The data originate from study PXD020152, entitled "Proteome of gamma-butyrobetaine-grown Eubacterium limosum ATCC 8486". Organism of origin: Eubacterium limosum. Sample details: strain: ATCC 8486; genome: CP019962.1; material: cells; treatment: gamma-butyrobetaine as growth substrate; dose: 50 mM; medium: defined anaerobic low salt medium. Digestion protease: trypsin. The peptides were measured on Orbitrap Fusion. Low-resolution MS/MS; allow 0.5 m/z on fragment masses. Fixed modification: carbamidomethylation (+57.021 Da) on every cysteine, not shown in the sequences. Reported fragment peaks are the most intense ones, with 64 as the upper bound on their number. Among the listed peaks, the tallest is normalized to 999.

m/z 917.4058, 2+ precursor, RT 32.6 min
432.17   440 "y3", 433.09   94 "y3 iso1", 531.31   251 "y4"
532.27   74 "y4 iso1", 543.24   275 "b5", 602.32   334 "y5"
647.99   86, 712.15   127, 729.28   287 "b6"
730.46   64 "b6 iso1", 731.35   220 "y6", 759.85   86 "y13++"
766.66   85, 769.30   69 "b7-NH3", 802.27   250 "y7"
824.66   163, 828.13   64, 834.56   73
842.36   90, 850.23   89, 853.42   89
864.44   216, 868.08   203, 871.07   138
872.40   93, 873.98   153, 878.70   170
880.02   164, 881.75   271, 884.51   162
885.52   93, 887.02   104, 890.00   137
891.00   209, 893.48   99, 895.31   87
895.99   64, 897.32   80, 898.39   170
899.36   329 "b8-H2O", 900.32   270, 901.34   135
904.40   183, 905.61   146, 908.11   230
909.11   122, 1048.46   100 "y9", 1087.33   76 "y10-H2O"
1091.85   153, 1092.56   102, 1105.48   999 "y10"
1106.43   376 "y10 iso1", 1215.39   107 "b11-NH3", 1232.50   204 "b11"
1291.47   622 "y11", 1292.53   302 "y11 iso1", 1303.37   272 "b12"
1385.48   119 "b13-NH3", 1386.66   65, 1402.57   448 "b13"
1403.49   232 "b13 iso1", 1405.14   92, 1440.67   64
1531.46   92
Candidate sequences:
1. DAENLWGMDAEAVQER, probability 99%
Mods: none | Formula: C76H116N22O29S | Calculated monoisotopic mass: 1832.7999 Da | Mass error: -1.6 ppm | Explained intensity: 56% | Backbone bonds with an ion: 9 of 15 | From protein: Aldehyde:ferredoxin oxidoreductase (B2M23_04655, A0AAC9W1N6) | Residues: 131-146 | Protein's organism: Eubacterium limosum | Precursor neutral mass: 1832.797 Da